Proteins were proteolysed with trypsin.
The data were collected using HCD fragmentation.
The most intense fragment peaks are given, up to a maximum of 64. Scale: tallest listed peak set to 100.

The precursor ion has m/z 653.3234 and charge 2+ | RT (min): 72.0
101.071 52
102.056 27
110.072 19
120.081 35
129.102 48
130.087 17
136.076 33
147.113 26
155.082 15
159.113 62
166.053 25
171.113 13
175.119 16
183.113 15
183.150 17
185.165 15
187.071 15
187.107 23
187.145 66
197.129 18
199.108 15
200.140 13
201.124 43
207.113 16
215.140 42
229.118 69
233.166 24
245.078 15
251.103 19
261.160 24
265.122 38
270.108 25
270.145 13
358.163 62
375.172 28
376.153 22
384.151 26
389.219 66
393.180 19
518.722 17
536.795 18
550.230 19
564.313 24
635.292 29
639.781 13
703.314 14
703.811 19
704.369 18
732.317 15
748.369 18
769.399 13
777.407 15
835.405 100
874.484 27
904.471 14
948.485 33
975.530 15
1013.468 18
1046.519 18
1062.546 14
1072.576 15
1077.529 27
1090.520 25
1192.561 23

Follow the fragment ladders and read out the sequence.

Precursor m/z = 653.3234, charge = 2+, neutral mass = 1304.632 Da.

Reading the y ions from the C-terminus, with water plus a proton (19.018) as the start:
y1 147.113: +128.095 = K
y? 635.292: +488.179 = unidentified residues
y? 748.369: +113.077 = L/I
y? 835.405: +87.036 = S
y? 948.485: +113.080 = L/I
y? 1077.529: +129.044 = E
y? 1192.561: +115.032 = D
How far from the last y ion to MH+? 113.08 = L/I

Reading the b ions from the N-terminus, with a proton (1.007) as the start:
b2 229.118: +228.111 = perhaps D + L/I, or E + V, or M + P (order unknown)
b3 358.163: +129.045 = E

That gives LDELSL(488.179 Da)K; these steps do not settle the rest. Leu and Ile weigh the same, so both are written L.

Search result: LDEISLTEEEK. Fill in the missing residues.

488.179 = TEEE (calculated 488.175)
Its calculated mass is 1304.635 Da, and the precursor gives 1304.632.

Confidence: firm
Peak annotations: 102.056 E immonium | 129.102 y1-H2O | 130.087 y1-NH3 | 147.113 y1 | 201.124 a2 | 229.118 b2 | 358.163 b3 | 635.292 y5 | 748.369 y6 | 835.405 y7 | 948.485 y8 | 1077.529 y9 | 1192.561 y10